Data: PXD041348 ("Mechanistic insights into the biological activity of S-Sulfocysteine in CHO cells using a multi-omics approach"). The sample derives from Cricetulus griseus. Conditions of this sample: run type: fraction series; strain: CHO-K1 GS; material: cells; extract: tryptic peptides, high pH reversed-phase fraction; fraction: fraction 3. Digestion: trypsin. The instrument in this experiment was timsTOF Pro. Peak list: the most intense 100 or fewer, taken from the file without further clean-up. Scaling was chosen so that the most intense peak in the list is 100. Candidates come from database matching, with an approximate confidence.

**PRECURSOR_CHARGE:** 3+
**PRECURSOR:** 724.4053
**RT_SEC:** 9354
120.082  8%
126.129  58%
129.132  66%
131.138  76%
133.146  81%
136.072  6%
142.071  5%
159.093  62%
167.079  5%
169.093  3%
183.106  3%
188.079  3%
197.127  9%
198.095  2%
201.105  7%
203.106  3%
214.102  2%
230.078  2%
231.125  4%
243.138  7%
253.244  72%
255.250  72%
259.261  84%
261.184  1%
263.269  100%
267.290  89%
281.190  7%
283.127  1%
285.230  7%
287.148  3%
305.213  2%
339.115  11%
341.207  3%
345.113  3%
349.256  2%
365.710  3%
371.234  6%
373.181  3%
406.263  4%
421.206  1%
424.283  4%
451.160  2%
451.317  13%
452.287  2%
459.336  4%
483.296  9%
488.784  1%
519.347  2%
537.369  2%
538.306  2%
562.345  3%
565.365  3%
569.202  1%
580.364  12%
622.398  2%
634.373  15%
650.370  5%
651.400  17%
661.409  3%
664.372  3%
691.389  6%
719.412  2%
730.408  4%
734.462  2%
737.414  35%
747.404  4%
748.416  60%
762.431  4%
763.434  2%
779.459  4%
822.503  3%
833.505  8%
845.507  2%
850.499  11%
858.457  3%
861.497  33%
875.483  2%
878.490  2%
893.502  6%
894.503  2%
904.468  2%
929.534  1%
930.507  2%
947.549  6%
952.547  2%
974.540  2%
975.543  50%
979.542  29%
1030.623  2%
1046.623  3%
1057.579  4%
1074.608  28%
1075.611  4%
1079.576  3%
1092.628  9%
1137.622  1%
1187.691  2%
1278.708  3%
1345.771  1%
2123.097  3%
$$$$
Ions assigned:
F immonium: 120.082
reporter ion: 126.129
reporter ion: 129.132
reporter ion: 131.138
reporter ion: 133.146
W immonium: 159.093
tag ion: 305.213
a1: 424.283
y1: 451.317
b1: 452.287
a2: 537.369
b2: 565.365
y2: 580.364
y3-NH3: 634.373
y3: 651.400
b4-H2O: 719.412
b4: 737.414
y4-NH3: 762.431
y4-NH3 13C: 763.434
y4: 779.459
a5: 822.503
b5: 850.499
y5-H2O: 875.483
y5: 893.502
y5 13C: 894.503
b6: 979.542
b7-H2O: 1074.608
b7-H2O 13C: 1075.611
y6: 1079.576
b7: 1092.628
b8: 1278.708
ID: [+304.2071]-FLGDIEIWNQAEK[+304.2071]
Match confidence: secure
Mods: a TMTpro tag on the N-terminus and a TMTpro tag on K13 | Calculated monoisotopic mass: 2170.1920 Da | Error: +1.0 ppm | Explained intensity: 42% | Bond coverage: 11 of 12 | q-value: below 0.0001 | From protein: threonine--tRNA ligase (Tars1, G3HIQ0) | Residues the ladder does not order: G3-D4